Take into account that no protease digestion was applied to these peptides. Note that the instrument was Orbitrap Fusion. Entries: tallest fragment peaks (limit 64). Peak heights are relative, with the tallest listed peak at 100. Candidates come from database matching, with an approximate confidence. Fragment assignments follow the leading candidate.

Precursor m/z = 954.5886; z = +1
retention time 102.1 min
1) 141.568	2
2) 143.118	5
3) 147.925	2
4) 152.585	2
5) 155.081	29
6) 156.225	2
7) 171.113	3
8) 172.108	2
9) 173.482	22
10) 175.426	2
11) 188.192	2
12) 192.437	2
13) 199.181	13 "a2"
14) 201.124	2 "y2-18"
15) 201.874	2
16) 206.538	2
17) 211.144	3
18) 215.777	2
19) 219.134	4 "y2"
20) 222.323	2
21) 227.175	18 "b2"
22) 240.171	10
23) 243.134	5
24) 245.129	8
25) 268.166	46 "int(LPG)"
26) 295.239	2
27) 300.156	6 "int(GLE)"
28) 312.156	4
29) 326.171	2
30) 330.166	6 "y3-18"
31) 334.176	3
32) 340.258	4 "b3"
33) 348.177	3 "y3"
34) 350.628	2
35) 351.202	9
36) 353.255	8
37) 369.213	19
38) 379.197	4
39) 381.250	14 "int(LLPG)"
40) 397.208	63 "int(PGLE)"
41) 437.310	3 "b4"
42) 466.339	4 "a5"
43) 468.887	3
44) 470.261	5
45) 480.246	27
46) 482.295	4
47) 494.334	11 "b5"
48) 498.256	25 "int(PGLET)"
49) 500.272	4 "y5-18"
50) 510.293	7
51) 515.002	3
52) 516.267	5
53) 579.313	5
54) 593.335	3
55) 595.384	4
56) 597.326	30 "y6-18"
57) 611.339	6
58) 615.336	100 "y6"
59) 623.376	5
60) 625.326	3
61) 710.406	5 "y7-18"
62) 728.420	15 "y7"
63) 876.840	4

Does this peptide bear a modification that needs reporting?
No modifications to list.

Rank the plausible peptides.
LLLPGLETV
Certainty: firm
Also possible: nothing close

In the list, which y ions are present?
y2, y3, y6 and y7.

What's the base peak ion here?
m/z 615.336 represents y6, namely the last 6 residues (PGLETV), charge 1+.